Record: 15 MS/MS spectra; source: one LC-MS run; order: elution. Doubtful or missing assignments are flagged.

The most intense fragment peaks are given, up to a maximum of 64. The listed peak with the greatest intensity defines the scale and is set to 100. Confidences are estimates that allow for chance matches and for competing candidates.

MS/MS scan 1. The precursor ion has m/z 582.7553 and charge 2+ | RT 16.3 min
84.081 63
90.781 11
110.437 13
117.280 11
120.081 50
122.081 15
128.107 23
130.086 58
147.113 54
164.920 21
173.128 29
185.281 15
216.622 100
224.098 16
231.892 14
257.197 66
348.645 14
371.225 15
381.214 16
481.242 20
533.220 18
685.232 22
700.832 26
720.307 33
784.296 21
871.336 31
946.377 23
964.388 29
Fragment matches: 147.113: y1, 381.214: y3, 720.307: y6, 964.388: y8, 533.220: y9++, 784.296: b7, 871.336: b8, 130.086: y1-NH3, 946.377: y8-H2O, 173.128: a2, 84.081: immonium K-NH3, 120.081: immonium F
Peptide call: VTDETTDSFK with a sodium ion in place of a proton (+21.982 Da) (unlocalised)
Confidence: 0.90

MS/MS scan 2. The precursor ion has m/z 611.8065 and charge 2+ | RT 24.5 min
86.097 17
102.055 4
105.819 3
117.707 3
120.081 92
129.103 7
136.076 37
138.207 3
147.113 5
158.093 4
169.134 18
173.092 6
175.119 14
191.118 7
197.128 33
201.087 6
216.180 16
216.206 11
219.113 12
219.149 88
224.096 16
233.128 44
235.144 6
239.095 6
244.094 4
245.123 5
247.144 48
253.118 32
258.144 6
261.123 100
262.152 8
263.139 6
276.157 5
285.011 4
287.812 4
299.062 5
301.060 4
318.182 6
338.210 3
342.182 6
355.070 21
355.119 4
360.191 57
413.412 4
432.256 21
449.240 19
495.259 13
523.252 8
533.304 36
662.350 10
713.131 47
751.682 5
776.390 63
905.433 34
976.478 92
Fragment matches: 175.119: y1, 262.152: y2, 432.256: y4, 533.304: y5, 662.350: y6, 776.390: y7, 905.433: y8, 976.478: y9, 247.144: b2, 318.182: b3, 158.093: y1-NH3, 245.123: y2-NH3, 219.149: a2, 173.092: internal AE-CO, 191.118: internal FA-CO, 201.087: internal AE, 219.113: internal FA, 244.094: internal EN, 258.144: internal GLS, 86.097: immonium L/I, 102.055: immonium E, 120.081: immonium F
Peptide call: VFAENETGLSR
Confidence: 0.99
PTMs: none
Molecular formula: C52H83N15O19
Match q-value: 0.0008
Order not shown by the fragments: V1-F2, G8-L9

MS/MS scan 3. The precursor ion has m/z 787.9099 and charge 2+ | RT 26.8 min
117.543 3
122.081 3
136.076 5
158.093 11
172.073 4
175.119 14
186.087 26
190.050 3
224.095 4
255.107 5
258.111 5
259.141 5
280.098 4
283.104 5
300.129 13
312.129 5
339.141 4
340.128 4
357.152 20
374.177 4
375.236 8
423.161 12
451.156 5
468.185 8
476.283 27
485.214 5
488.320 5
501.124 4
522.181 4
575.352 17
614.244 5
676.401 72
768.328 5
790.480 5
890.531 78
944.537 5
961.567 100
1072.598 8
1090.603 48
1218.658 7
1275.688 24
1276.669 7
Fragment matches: 175.119: y1, 375.236: y3, 476.283: y4, 575.352: y5, 676.401: y6, 890.531: y8, 961.567: y9, 1090.603: y10, 1218.658: y11, 1275.688: y12, 186.087: b2, 300.129: b3, 357.152: b4, 485.214: b5, 259.141: y2-NH3, 944.537: y9-NH3, 1072.598: y10-H2O, 283.104: b3-NH3, 339.141: b4-H2O, 340.128: b4-NH3, 468.185: b5-NH3, 768.328: b8-H2O, 158.093: a2, 172.073: internal GN, 258.111: internal QE
Peptide call: [Carbamidomethyl]-AGNGQEATITVTVTR
Confidence: 0.55

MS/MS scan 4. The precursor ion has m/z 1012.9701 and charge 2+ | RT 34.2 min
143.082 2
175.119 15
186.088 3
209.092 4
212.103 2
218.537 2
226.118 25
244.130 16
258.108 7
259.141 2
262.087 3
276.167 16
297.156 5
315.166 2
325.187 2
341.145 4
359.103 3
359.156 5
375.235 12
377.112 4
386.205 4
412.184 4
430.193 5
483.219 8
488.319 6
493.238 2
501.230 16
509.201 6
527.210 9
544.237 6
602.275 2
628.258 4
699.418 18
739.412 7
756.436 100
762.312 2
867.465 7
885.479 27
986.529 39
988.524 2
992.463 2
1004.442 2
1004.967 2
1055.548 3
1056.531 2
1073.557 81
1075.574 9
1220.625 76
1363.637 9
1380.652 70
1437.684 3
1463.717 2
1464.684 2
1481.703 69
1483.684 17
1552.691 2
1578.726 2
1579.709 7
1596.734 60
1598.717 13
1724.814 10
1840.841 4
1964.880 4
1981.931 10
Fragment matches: 175.119: y1, 276.167: y2, 375.235: y3, 488.319: y4, 699.418: y6, 756.436: y7, 885.479: y8, 986.529: y9, 1073.557: y10, 1220.625: y11, 1380.652: y12, 1481.703: y13, 1596.734: y14, 1724.814: y15, 186.088: b2, 544.237: b5, 259.141: y2-NH3, 739.412: y7-NH3, 867.465: y8-H2O, 1055.548: y10-H2O, 1056.531: y10-NH3, 1363.637: y12-NH3, 1464.684: y13-NH3, 1578.726: y14-H2O, 1579.709: y14-NH3, 412.184: b4-NH3, 527.210: b5-NH3, 628.258: b6-NH3, 212.103: internal PN, 244.130: internal DK, 262.087: internal TC[Carbamidomethyl], 315.166: internal ADK, 325.187: internal PNL, 359.103: internal DTC[Carbamidomethyl]-H2O, 359.156: internal DKD, 377.112: internal DTC[Carbamidomethyl], 430.193: internal ADKD
Peptide call: [Carbamyl]-AADKDTC[Carbamidomethyl]FSTEGPNLVTR
Confidence: 0.65
Runners-up: AADK[Carbamyl]DTC[Carbamidomethyl]FSTEGPNLVTR, probability 0.20

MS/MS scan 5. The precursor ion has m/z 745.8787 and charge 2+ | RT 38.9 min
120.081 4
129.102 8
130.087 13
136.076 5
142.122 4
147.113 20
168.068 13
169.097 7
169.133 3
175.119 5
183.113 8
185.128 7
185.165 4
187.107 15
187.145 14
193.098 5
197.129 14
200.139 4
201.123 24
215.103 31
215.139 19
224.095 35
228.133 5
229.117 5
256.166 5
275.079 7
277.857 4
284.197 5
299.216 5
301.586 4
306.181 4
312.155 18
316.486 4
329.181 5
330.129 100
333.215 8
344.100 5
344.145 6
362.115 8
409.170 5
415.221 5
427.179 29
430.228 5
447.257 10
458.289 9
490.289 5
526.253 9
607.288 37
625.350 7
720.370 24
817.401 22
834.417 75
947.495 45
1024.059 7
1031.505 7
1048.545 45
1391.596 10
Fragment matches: 147.113: y1, 333.215: y3, 447.257: y4, 607.288: y5, 720.370: y6, 834.417: y7, 947.495: y8, 1048.545: y9, 215.103: b2, 330.129: b3, 129.102: y1-H2O, 130.087: y1-NH3, 430.228: y4-NH3, 1031.505: y9-NH3, 526.253: b5-H2O, 187.107: a2, 187.145: internal LT-CO, 197.129: internal LT-H2O, 200.139: internal IN-CO, 201.123: internal DL-CO, 215.139: internal LT, 228.133: internal IN, 229.117: internal DL, 275.079: internal C[Carbamidomethyl]N, 329.181: internal TIN, 344.100: internal C[Carbamidomethyl]NS-H2O, 344.145: internal DDL, 362.115: internal C[Carbamidomethyl]NS
Peptide call: VDDLTINLC[Carbamidomethyl]NSVK
Confidence: 0.99
PTMs: carbamidomethylation on C9
Molecular formula: C62H107N17O23S
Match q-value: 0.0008
Order not shown by the fragments: V1-D2, S11-V12

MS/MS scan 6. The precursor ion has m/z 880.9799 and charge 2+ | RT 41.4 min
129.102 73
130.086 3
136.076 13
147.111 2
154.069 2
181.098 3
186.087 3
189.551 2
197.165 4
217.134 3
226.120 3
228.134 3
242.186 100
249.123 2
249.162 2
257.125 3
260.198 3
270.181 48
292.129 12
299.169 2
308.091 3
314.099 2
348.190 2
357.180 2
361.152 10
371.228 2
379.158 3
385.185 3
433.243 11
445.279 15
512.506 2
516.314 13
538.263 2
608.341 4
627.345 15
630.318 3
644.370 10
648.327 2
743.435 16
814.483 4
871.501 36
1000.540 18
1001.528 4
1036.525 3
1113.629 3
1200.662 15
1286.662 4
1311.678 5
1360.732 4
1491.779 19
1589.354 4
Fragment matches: 147.111: y1, 260.198: y2, 445.279: y4, 516.314: y5, 644.370: y6, 743.435: y7, 814.483: y8, 871.501: y9, 1000.540: y10, 1113.629: y11, 1200.662: y12, 1491.779: y14, 270.181: b2, 433.243: b3, 648.327: b5, 130.086: y1-NH3, 371.228: y3-NH3, 627.345: y6-NH3, 1311.678: y13-NH3, 630.318: b5-H2O, 129.102: a1, 242.186: a2, 186.087: internal GQ, 228.134: internal VQ, 257.125: internal QAG, 292.129: internal YQ, 299.169: internal AVQ, 361.152: internal YQS-H2O, 379.158: internal YQS, 385.185: internal QAGQ, 136.076: immonium Y
Peptide call: [Carbamidomethyl]-VIYQSLEGAVQAGQLK
Confidence: 0.60

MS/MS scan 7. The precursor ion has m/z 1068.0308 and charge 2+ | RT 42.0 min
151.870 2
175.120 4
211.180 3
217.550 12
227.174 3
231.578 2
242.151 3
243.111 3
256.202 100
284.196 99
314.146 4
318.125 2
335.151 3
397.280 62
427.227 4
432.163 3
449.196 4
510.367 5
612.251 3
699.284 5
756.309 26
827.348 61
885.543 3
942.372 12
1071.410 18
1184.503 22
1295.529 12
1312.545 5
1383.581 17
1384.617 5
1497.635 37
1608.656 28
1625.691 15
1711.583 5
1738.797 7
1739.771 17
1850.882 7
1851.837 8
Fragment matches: 175.120: y1, 335.151: y2, 449.196: y3, 612.251: y4, 699.284: y5, 756.309: y6, 827.348: y7, 942.372: y8, 1071.410: y9, 1184.503: y10, 1312.545: y11, 1383.581: y12, 1497.635: y13, 1625.691: y14, 1738.797: y15, 1851.837: y16, 284.196: b2, 397.280: b3, 510.367: b4, 318.125: y2-NH3, 432.163: y3-NH3, 1295.529: y11-NH3, 1608.656: y14-NH3, 256.202: a2, 227.174: internal LI, 242.151: internal IQ, 243.111: internal QN, 314.146: internal QNA, 427.227: internal IQNA
Peptide call: [Carbamidomethyl]-ILIIQNAQLEDAGSYNC[Carbamidomethyl]R
Confidence: 0.65

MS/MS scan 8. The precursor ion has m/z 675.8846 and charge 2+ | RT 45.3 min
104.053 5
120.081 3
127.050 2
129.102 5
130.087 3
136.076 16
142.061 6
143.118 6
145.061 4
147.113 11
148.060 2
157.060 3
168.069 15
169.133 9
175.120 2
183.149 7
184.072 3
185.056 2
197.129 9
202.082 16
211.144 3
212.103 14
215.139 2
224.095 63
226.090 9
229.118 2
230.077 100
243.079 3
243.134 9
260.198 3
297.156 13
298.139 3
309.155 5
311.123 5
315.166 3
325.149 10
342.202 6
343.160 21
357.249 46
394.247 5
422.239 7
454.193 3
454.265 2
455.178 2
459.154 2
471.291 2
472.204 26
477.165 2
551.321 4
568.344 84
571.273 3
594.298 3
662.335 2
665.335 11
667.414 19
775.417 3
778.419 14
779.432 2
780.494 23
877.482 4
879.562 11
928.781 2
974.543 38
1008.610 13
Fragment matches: 147.113: y1, 260.198: y2, 357.249: y3, 471.291: y4, 568.344: y5, 667.414: y6, 780.494: y7, 879.562: y8, 1008.610: y9, 230.077: b2, 343.160: b3, 472.204: b4, 571.273: b5, 129.102: y1-H2O, 130.087: y1-NH3, 454.265: y4-NH3, 551.321: y5-NH3, 325.149: b3-H2O, 454.193: b4-H2O, 145.061: a1, 202.082: a2, 315.166: a3, 169.133: internal VP-CO, 183.149: internal PI-CO, 197.129: internal VP, 211.144: internal PI, 212.103: internal PN, 215.139: internal LE-CO, 229.118: internal EV, 243.134: internal LE, 309.155: internal PNP, 342.202: internal LEV, 422.239: internal PNPI
Peptide call: [Carbamidomethyl]-DGLEVIVPNPIK
Confidence: 0.55
Runners-up: D[Carbamidomethyl]GLEVIVPNPIK, probability 0.10

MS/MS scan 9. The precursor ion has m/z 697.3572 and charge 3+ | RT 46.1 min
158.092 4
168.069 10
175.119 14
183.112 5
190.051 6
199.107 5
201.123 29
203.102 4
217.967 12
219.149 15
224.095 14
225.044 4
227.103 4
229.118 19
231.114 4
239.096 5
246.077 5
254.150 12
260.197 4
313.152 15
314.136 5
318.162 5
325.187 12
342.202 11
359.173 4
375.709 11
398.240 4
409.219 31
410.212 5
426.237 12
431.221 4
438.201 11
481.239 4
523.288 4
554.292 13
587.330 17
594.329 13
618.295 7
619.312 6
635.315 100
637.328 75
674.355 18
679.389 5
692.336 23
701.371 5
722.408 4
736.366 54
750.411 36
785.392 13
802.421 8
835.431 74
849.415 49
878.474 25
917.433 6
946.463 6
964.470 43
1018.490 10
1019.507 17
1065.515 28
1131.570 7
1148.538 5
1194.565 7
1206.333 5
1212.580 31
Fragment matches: 175.119: y1, 409.219: y3, 635.315: y5, 318.162: y5++, 736.366: y6, 835.431: y7, 964.470: y8, 1065.515: y9, 1212.580: y10, 254.150: b2, 325.187: b3, 523.288: b5, 637.328: b6, 750.411: b7, 878.474: b8, 158.092: y1-NH3, 618.295: y5-NH3, 946.463: y8-H2O, 1194.565: y10-H2O, 183.112: internal VT-H2O, 199.107: internal PT, 201.123: internal VT, 227.103: internal PE, 229.118: internal EV, 313.152: internal PTN, 314.136: internal PES, 426.237: internal PTNL, 481.239: internal PAPTN, 554.292: internal PTNLQ
Peptide call: [Carbamidomethyl]-VPAPTNLQFTEVTPESFR
Confidence: 0.75

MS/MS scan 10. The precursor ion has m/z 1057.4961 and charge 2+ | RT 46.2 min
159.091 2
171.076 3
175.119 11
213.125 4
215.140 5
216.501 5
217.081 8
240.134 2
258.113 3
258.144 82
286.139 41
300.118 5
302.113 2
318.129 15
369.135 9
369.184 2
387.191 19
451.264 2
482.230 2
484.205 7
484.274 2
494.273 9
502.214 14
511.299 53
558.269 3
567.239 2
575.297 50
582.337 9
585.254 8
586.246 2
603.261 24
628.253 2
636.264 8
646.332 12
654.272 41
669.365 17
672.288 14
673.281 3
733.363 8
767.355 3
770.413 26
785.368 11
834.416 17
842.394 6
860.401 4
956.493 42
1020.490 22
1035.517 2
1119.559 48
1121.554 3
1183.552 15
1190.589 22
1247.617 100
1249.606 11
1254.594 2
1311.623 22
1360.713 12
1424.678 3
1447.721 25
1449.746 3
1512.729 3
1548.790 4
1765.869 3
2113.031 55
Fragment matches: 175.119: y1, 575.297: y5, 646.332: y6, 733.363: y7, 834.416: y8, 1020.490: y9, 1183.552: y10, 1254.594: y11, 1311.623: y12, 1424.678: y13, 286.139: b2, 387.191: b3, 502.214: b4, 603.261: b5, 860.401: b8, 558.269: y5-NH3, 484.205: b4-H2O, 585.254: b5-H2O, 672.288: b6-H2O, 785.368: b7-H2O, 842.394: b8-H2O, 258.144: a2, 171.076: internal P[Oxidation]G, 215.140: internal IT, 217.081: internal TD, 300.118: internal TDT-H2O, 318.129: internal TDT, 159.091: immonium W
Peptide call: [Carbamidomethyl]-DITDTSIGAYWTSAP[Oxidation]GMVR
Confidence: 0.55
Runners-up: [Carbamidomethyl]-DITDTSIGAYWTSAPGM[Oxidation]VR, probability 0.20

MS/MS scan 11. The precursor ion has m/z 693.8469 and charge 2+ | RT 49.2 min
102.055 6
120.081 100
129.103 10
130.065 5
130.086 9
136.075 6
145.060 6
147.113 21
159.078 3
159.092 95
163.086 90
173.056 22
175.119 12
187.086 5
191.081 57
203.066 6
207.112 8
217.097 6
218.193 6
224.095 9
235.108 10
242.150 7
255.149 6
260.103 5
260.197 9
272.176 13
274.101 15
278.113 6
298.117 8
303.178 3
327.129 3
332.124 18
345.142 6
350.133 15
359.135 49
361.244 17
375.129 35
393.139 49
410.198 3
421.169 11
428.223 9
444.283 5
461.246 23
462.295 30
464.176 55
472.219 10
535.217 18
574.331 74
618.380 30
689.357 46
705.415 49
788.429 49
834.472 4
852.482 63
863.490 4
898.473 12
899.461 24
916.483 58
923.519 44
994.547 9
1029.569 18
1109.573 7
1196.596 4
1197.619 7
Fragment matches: 147.113: y1, 260.197: y2, 361.244: y3, 462.295: y4, 618.380: y6, 705.415: y7, 852.482: y8, 923.519: y9, 994.547: y10, 1109.573: y11, 191.081: b1, 278.113: b2, 393.139: b3, 464.176: b4, 535.217: b5, 129.103: y1-H2O, 130.086: y1-NH3, 444.283: y4-H2O, 834.472: y8-H2O, 260.103: b2-H2O, 375.129: b3-H2O, 163.086: a1, 145.060: internal SG, 203.066: internal SD, 207.112: internal FS-CO, 217.097: internal FS-H2O, 235.108: internal FS, 274.101: internal SDA, 345.142: internal SDAA, 120.081: immonium F
Peptide call: [Carbamyl]-FSDAAFSGVTTLK
Confidence: 0.90
PTMs: carbamylation on the N-terminus
Molecular formula: C62H95N15O21
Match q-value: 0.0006
Order not shown by the fragments: G8-V9

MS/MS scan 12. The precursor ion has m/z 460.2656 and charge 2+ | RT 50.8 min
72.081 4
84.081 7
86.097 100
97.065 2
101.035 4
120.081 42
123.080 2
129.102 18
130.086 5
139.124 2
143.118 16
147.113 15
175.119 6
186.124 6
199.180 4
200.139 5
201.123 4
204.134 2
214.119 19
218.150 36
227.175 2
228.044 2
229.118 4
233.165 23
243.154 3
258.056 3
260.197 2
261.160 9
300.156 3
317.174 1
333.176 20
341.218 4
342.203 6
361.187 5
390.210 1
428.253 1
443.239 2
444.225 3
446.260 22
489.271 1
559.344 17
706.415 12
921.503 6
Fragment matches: 147.113: y1, 218.150: y2, 333.176: y3, 446.260: y4, 559.344: y5, 706.415: y6, 101.035: b1, 214.119: b2, 361.187: b3, 129.102: y1-H2O, 130.086: y1-NH3, 200.139: y2-H2O, 201.123: y2-NH3, 428.253: y4-H2O, 186.124: a2, 199.180: internal II-CO, 227.175: internal II, 229.118: internal ID, 233.165: internal LF-CO, 261.160: internal LF, 300.156: internal IDA, 342.203: internal IID, 489.271: internal FIID, 84.081: immonium K-NH3, 86.097: immonium L/I, 120.081: immonium F
Peptide call: [Carbamyl]-GLFIIDAK
Confidence: 0.90
PTMs: carbamylation on the N-terminus
Molecular formula: C43H70N10O12
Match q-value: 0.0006
Order not shown by the fragments: none

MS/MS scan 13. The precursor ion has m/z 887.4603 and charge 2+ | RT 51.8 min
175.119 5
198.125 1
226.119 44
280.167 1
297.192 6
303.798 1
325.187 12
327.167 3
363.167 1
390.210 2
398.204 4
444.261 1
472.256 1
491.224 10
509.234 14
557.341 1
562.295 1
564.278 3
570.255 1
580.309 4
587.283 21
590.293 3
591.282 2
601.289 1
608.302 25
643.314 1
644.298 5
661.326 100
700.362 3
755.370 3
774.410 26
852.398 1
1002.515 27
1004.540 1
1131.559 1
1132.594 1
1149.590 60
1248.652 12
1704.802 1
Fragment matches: 175.119: y1, 390.210: y3, 564.278: y5, 661.326: y6, 774.410: y7, 1002.515: y9, 1149.590: y10, 1248.652: y11, 398.204: b4, 643.314: y6-H2O, 644.298: y6-NH3, 509.234: b5-NH3, 608.302: b6-NH3, 755.370: b7-NH3, 198.125: internal PQ-CO, 226.119: internal PQ, 325.187: internal PQV, 327.167: internal TPQ, 472.256: internal PQVF, 587.283: internal PQVFD, 700.362: internal PQVFDL
Peptide call: QATPQVFDLLPSSSQR
Confidence: 0.99
PTMs: none
Molecular formula: C77H124N22O26
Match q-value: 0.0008
Order not shown by the fragments: Q1-P4, D8-L9, S14-Q15

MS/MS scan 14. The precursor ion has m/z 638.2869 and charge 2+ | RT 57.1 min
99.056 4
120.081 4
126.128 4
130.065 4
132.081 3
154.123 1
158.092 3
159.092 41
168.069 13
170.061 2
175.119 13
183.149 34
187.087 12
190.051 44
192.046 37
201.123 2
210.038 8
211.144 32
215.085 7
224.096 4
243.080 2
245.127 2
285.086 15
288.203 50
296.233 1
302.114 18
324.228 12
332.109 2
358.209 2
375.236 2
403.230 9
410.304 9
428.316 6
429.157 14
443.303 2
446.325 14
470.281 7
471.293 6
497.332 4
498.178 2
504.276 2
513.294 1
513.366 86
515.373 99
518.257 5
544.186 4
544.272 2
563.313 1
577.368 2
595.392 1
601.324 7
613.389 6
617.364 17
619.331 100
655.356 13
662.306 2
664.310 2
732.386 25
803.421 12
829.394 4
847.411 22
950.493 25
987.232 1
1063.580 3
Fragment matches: 175.119: y1, 288.203: y2, 403.230: y3, 518.257: y4, 732.386: y6, 847.411: y7, 243.080: b2, 429.157: b3, 544.186: b4, 158.092: y1-NH3, 215.085: a2, 332.109: internal TDD, 159.092: immonium W
Peptide call: C[Pyro-carbamidomethyl]VWDLTDDLR
Confidence: 0.75

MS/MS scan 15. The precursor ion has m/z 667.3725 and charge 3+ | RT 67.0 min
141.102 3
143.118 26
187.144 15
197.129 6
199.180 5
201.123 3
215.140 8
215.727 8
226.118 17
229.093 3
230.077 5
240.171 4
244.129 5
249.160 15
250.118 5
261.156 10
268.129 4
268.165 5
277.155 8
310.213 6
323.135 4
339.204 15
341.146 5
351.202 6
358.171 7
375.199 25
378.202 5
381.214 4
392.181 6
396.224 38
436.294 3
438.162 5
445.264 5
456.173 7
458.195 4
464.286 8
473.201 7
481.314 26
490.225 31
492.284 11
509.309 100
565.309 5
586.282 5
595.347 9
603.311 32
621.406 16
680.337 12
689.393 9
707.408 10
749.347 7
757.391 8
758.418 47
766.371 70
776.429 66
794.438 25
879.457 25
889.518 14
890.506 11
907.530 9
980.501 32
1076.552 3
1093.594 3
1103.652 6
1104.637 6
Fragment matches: 261.156: y2, 375.199: y3, 490.225: y4, 603.311: y5, 766.371: y6, 879.457: y7, 980.501: y8, 1093.594: y9, 268.165: b2, 339.204: b3, 396.224: b4, 509.309: b5, 707.408: b7, 794.438: b8, 907.530: b9, 244.129: y2-NH3, 358.171: y3-NH3, 473.201: y4-NH3, 586.282: y5-NH3, 749.347: y6-NH3, 1076.552: y9-NH3, 689.393: b7-H2O, 776.429: b8-H2O, 889.518: b9-H2O, 1103.652: b11-H2O, 143.118: a1, 240.171: a2, 481.314: a5, 187.144: internal LT-CO, 197.129: internal LT-H2O, 201.123: internal SL, 215.140: internal LT, 226.118: internal PAG, 229.093: internal NN, 230.077: internal DN, 249.160: internal LY-CO, 277.155: internal LY, 378.202: internal TLY, 392.181: internal YLD
Peptide call: [Carbamidomethyl]-LPAGLPTSLLTLYLDNNK
Confidence: 0.75

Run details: The biological source of the sample is Mus musculus. Sample details: strain: C57BL/6; material: knee joint cartilage; health: osteoarthritis (anterior cruciate ligament transection). The enzyme used for digestion was trypsin. MS used: Q Exactive HF.